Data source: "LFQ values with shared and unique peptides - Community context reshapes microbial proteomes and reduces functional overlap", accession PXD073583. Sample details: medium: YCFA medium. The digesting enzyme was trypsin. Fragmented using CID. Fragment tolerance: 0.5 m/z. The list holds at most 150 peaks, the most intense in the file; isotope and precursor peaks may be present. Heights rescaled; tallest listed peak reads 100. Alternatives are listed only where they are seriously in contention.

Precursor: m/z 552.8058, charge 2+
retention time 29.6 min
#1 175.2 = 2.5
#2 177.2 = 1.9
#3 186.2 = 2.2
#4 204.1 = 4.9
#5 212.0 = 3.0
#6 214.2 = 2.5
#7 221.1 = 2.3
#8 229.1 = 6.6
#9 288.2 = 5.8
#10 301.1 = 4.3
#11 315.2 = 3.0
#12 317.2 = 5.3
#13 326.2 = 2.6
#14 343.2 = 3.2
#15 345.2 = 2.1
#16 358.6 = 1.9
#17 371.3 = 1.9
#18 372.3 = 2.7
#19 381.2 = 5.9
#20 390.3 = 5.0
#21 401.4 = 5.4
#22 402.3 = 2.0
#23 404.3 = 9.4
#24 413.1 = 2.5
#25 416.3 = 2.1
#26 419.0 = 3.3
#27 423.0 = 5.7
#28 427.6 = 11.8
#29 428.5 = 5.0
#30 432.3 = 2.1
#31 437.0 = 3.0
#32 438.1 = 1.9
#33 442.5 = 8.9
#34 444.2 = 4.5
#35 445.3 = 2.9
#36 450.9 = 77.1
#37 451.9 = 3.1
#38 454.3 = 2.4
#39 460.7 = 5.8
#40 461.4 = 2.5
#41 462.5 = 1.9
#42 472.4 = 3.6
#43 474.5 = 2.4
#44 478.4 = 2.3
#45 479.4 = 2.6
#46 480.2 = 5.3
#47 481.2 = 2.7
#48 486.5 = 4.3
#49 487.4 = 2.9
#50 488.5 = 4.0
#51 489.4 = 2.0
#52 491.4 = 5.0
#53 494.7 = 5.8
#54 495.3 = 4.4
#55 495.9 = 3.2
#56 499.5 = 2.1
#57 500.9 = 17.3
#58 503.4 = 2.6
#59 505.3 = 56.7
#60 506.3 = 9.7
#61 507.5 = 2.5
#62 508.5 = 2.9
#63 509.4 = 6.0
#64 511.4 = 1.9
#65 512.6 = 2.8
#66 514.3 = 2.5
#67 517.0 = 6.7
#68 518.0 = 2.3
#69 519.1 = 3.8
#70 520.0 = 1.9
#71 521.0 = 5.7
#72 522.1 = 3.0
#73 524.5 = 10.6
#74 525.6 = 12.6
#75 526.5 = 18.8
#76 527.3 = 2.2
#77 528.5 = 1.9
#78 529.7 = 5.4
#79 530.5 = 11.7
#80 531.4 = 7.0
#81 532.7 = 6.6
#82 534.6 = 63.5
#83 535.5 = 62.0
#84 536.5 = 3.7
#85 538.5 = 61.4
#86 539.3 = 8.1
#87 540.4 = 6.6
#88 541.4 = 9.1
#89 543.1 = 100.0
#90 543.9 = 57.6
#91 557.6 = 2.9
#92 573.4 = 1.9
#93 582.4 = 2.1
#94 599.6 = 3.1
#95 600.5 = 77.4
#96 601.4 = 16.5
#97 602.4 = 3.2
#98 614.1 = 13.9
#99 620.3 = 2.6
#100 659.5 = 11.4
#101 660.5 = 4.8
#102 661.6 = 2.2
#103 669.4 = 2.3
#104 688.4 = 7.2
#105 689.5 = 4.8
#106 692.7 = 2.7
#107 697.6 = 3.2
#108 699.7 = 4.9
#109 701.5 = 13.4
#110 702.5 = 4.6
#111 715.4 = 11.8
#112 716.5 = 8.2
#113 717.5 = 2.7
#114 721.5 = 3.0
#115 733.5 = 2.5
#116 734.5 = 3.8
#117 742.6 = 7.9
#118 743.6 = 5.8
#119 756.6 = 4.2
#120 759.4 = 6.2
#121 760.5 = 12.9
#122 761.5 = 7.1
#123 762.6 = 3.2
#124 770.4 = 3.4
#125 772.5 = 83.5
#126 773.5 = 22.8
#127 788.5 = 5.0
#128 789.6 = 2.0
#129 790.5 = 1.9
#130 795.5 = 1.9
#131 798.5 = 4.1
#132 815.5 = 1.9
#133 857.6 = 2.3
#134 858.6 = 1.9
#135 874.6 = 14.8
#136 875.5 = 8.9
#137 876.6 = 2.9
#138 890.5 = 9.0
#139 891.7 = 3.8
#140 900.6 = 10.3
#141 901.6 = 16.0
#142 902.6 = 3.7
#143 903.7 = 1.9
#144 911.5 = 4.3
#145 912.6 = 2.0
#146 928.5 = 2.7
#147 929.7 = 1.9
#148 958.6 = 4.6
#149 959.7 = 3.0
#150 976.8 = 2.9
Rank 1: GFKGDPVSIGK (confidence 0.99)
PTMs: none; Chemical formula: C50H81N13O15; Calculated monoisotopic mass: 1103.5975 Da; Error: -0.4 ppm; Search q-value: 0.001; Source protein: Glutamate synthase (NADPH/NADH) small chain (SAMN02745229_00054, A0A1M5PPK3); Position in protein: 108-118
Annotated peaks:
* 186.2 = y2-18
* 204.1 = y2
* 315.2 = b3-18
* 317.2 = y3
* 372.3 = b4-18
* 390.3 = b4
* 404.3 = y4
* 450.9 = y9^2
* 503.4 = y5
* 505.3 = b5
* 506.3 = b5+i
* 524.5 = y10^2
* 582.4 = y6-18
* 600.5 = y6
* 601.4 = y6+i
* 701.5 = b7
* 702.5 = b7+i
* 715.4 = y7
* 770.4 = b8-18
* 772.5 = y8
* 773.5 = y8+i
* 788.5 = b8
* 789.6 = b8+i
* 900.6 = y9
* 901.6 = b9
* 902.6 = b9+i
* 958.6 = b10
* 959.7 = b10+i